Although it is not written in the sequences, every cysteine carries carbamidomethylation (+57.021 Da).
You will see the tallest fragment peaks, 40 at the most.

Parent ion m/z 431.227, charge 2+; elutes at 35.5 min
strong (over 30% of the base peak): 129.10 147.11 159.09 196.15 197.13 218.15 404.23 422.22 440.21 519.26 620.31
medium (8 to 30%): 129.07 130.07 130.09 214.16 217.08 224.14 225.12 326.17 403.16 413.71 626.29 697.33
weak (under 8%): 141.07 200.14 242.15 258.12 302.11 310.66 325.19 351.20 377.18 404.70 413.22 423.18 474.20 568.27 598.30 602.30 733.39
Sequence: QLTDWAK
Certainty: secure
Close rivals: none close
Molecular formula: C39H60N10O12
Monoisotopic mass: 860.4392 Da
Share of listed intensity explained: 79%
Bond coverage: 6 of 6
Source protein: Protein kinase C and casein kinase substrate in neurons protein 1 (PACSIN1, Q9BY11)
Protein positions: 59-65
Protein's organism: Homo sapiens
Precursor neutral mass: 860.439 Da
Residues the ladder does not order: none
Peak annotations: 620.31 is y5 | 422.22 is p-18^2 | 404.23 is y3 | 147.11 is y1 | 440.21 is b4-18 | 218.15 is y2 | 519.26 is y4 | 159.09 is immonium W | 129.10 is y1-18 | 130.09 is y1-17 | 214.16 is a2 | 626.29 is b5-18 | 224.14 is b2-18 | 403.16 is int. TDW | 697.33 is b6-18 | 225.12 is b2-17 | 217.08 is int. TD | 326.17 is b3-17 | 733.39 is y6 | 474.20 is int. TDWA | 310.66 is y5^2 | 200.14 is y2-18 | 258.12 is int. WA | 602.30 is y5-18 | 325.19 is b3-18 | 302.11 is int. DW | 242.15 is b2

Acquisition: Species of origin: Homo sapiens. The technique used to fragment the peptides was HCD.